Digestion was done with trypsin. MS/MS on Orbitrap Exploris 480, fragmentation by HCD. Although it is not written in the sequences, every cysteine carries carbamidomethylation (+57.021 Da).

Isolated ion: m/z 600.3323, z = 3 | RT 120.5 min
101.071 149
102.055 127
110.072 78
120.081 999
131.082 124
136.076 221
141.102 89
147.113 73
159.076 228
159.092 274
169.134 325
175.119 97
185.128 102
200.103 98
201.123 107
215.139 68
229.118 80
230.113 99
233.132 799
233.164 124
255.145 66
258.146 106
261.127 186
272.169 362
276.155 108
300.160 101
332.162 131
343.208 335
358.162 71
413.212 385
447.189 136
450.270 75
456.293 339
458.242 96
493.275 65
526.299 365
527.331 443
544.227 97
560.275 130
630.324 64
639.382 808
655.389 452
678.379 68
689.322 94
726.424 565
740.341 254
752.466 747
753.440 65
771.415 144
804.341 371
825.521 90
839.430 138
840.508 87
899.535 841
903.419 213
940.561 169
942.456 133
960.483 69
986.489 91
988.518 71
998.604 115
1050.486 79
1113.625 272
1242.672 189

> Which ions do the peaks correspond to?
immonium Q = 101.071; a2 = 131.082; b2 = 159.076; immonium W = 159.092; y1 = 175.119; y2-NH3 = 255.145; y2 = 272.169; y3 = 343.208; y4 = 456.293; b4 = 458.242; y10-NH3++ = 526.299; y5 = 527.331; b6 = 630.324; y6 = 655.389; y7 = 726.424; y9 = 940.561; b9 = 960.483

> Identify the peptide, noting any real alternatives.
SALWTATQTLAQALAPR
Probability: 0.99
Next best: none in contention
Another precursor seems to contribute: M(+15.99)IADLEDVFILLHEK [z=3] - y1 = 147.113; b2 = 261.127; y2 = 276.155; b3 = 332.162; y3 = 413.212; b4 = 447.189; b5 = 560.275; y5 = 639.382; b6 = 689.322; y6 = 752.466; b7 = 804.341; y7 = 899.535; b8 = 903.419; y8 = 998.604; b9 = 1050.486; y9 = 1113.625; y10 = 1242.672